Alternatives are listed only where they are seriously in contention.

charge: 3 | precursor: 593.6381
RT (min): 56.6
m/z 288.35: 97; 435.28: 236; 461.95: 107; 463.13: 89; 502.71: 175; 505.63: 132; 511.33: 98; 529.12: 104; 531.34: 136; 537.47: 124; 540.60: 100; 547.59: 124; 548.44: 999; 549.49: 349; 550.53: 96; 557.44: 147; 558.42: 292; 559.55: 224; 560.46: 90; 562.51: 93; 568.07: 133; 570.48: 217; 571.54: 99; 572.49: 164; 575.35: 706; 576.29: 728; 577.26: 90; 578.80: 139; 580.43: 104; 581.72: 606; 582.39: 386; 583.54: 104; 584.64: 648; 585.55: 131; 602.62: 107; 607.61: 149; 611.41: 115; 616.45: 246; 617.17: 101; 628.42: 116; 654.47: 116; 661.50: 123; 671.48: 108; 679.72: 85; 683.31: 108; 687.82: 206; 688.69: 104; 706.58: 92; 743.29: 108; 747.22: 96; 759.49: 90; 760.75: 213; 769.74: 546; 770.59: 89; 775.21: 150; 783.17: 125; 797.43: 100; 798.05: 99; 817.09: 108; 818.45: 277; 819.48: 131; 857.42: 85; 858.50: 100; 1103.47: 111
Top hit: LKYPEEDENILM[Oxidation]LR
Est. probability: 99%
Alternative assignments: -
Modified residues: oxidation on M12
Chemical formula: C78H127N19O26S
Precursor error: +0.2 ppm
Backbone bonds with an ion: 5 of 13
Neutral mass: 1777.892 Da
Identified fragments:
m/z 288.35: 97 = y2; 435.28: 236 = y3; 461.95: 107 = n/a; 463.13: 89 = n/a; 502.71: 175 = n/a; 505.63: 132 = n/a; 511.33: 98 = n/a; 529.12: 104 = n/a; 531.34: 136 = y4-NH3; 537.47: 124 = n/a; 540.60: 100 = n/a; 547.59: 124 = n/a; 548.44: 999 = y4; 549.49: 349 = y4 M+1; 550.53: 96 = n/a; 557.44: 147 = n/a; 558.42: 292 = n/a; 559.55: 224 = n/a; 560.46: 90 = n/a; 562.51: 93 = n/a; 568.07: 133 = n/a; 570.48: 217 = n/a; 571.54: 99 = n/a; 572.49: 164 = n/a; 575.35: 706 = n/a; 576.29: 728 = n/a; 577.26: 90 = n/a; 578.80: 139 = n/a; 580.43: 104 = n/a; 581.72: 606 = n/a; 582.39: 386 = n/a; 583.54: 104 = n/a; 584.64: 648 = n/a; 585.55: 131 = n/a; 602.62: 107 = n/a; 607.61: 149 = n/a; 611.41: 115 = n/a; 616.45: 246 = b10 2+; 617.17: 101 = n/a; 628.42: 116 = n/a; 654.47: 116 = n/a; 661.50: 123 = y5; 671.48: 108 = n/a; 679.72: 85 = n/a; 683.31: 108 = n/a; 687.82: 206 = n/a; 688.69: 104 = n/a; 706.58: 92 = n/a; 743.29: 108 = n/a; 747.22: 96 = n/a; 759.49: 90 = n/a; 760.75: 213 = n/a; 769.74: 546 = y12 2+; 770.59: 89 = n/a; 775.21: 150 = n/a; 783.17: 125 = n/a; 797.43: 100 = n/a; 798.05: 99 = n/a; 817.09: 108 = n/a; 818.45: 277 = n/a; 819.48: 131 = n/a; 857.42: 85 = n/a; 858.50: 100 = n/a; 1103.47: 111 = n/a

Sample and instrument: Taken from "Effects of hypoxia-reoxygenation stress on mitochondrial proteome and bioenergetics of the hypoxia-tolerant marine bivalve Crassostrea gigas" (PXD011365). Species sampled: Magallana gigas. Conditions of this sample: material: gill mitochondria. The peptides come from proteins digested with trypsin. Fragment ions were generated by CID. Expect fragment mass errors of up to 0.5 m/z.